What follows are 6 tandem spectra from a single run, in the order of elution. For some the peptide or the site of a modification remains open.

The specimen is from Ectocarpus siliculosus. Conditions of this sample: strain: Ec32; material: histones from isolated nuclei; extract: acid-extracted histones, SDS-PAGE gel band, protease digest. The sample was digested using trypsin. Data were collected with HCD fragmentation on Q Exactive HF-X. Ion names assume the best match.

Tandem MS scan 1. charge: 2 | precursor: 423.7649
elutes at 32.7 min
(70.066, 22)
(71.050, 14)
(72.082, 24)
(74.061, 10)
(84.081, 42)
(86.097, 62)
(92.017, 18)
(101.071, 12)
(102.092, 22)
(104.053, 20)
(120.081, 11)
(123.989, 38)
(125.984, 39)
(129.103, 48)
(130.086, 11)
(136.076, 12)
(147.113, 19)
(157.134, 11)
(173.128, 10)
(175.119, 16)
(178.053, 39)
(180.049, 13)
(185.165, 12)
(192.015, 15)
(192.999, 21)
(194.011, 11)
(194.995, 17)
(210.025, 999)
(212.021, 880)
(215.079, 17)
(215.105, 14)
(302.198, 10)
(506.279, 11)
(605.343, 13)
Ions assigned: 175.119 = y1 | 506.279 = y4 | 605.343 = y5 | 72.082 = immonium V | 84.081 = immonium K-NH3 | 86.097 = immonium L/I | 104.053 = immonium M
Proposed peptide: KLVLSMR (tentative, 60%)
Neutral mass: 845.515 Da

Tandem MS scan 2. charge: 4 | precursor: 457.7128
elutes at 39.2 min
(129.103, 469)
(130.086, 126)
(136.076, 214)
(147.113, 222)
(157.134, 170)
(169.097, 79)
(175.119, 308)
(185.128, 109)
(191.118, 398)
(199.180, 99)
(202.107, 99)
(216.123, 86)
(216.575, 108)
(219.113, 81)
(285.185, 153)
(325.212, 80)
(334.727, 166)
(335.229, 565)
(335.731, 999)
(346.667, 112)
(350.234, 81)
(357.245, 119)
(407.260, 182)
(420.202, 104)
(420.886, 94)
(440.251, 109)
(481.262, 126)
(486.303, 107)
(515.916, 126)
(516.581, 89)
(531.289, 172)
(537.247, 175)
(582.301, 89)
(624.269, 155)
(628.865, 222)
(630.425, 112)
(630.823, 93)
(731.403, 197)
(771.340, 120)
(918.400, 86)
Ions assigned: 147.113 = y1 | 624.269 = y5 | 771.340 = y6 | 918.400 = y7 | 537.247 = y13+++ | 219.113 = b2 | 129.103 = y1-H2O | 130.086 = y1-NH3 | 191.118 = a2
Proposed peptide: AFPM[Oxidation]RPGHFFTSC[Carbamidomethyl]EK (fair, 80%)
Neutral mass: 1826.822 Da

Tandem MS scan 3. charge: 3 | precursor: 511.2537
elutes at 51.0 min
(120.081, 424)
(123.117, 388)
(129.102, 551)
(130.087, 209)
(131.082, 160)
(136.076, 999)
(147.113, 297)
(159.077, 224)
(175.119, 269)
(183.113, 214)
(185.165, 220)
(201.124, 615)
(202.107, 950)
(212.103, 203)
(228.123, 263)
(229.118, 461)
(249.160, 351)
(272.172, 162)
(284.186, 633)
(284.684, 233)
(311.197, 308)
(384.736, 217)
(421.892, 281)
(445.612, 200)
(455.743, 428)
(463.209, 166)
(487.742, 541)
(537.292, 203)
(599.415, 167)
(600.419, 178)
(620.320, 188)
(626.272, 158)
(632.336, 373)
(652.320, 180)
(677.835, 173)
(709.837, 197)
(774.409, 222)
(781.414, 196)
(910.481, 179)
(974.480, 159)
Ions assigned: 147.113 = y1 | 974.480 = y7 | 487.742 = y7++ | 652.320 = y10++ | 709.837 = y11++ | 229.118 = b2 | 129.102 = y1-H2O | 130.087 = y1-NH3 | 910.481 = y7-CH4SO | 455.743 = y7-CH4SO++ | 620.320 = y10-CH4SO++ | 677.835 = y11-CH4SO++ | 201.124 = a2 | 136.076 = immonium Y
Proposed peptide: LDLTDPM[Oxidation]RYTYK (good, 85%)
Modified residues: oxidation on M7; Cleavages seen: 4 of 11; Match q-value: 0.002; Organism: Ectocarpus siliculosus; Neutral mass: 1530.739 Da; Residues whose order the peaks leave open: L3-D5, P6-Y11

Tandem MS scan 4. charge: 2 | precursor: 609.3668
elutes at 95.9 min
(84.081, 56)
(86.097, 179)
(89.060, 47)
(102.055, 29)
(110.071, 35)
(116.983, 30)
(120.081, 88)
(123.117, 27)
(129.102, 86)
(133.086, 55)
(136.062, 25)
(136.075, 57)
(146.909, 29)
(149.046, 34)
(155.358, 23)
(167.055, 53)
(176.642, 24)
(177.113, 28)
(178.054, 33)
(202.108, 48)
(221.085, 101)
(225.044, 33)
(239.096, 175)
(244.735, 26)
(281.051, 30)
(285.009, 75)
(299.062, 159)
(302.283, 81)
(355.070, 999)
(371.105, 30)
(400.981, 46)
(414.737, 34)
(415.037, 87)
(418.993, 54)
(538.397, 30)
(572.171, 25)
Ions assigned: none made
Proposed peptide: unknown
Neutral mass: 1216.719 Da

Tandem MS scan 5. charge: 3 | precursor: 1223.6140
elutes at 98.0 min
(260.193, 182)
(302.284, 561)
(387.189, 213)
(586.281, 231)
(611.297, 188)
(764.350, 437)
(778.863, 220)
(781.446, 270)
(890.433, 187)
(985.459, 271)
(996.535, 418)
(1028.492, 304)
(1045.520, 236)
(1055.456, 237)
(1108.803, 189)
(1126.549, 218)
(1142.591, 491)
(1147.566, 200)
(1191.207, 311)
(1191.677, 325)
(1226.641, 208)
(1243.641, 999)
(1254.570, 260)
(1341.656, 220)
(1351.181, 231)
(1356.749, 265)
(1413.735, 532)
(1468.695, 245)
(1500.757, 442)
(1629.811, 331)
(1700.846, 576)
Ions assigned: none made
Proposed peptide: unassigned
Neutral mass: 3667.820 Da

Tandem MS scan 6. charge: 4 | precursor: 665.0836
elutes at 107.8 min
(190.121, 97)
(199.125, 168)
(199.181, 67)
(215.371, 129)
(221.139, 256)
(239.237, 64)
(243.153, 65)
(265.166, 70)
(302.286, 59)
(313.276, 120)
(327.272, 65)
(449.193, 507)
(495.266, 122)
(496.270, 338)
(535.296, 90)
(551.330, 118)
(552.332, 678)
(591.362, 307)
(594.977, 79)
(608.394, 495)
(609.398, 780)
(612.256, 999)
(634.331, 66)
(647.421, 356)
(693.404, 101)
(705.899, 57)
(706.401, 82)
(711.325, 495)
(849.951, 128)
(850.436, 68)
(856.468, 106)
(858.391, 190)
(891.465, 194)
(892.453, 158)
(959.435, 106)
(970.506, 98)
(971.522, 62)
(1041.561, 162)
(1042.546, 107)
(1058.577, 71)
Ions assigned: none made
Proposed peptide: unassigned
Neutral mass: 2656.305 Da